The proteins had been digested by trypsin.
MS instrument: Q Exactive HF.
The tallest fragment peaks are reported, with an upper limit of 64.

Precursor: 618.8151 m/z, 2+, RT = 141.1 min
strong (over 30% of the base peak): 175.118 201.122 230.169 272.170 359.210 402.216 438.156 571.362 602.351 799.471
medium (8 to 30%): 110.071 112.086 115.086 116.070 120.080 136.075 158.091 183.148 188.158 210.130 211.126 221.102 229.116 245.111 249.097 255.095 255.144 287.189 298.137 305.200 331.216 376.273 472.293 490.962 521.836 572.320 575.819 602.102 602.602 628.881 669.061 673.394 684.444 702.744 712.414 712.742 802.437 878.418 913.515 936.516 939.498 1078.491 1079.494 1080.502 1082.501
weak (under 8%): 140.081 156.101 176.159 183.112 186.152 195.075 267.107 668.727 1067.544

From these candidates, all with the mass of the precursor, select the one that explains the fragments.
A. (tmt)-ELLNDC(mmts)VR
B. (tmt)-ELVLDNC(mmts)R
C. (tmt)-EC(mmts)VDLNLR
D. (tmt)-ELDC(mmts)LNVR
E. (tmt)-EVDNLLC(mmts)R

B, (tmt)-ELVLDNC(mmts)R.

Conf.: very strong, 99%
Labelled peaks:
mz,ion
230.169,intact tag
175.118,y1
438.156,y3
359.210,b1
799.471,b5
571.362,b3
472.293,b2
158.091,y1-NH3
331.216,a1
112.086,R-NH3 immonium
913.515,b6
684.444,b4
878.418,y7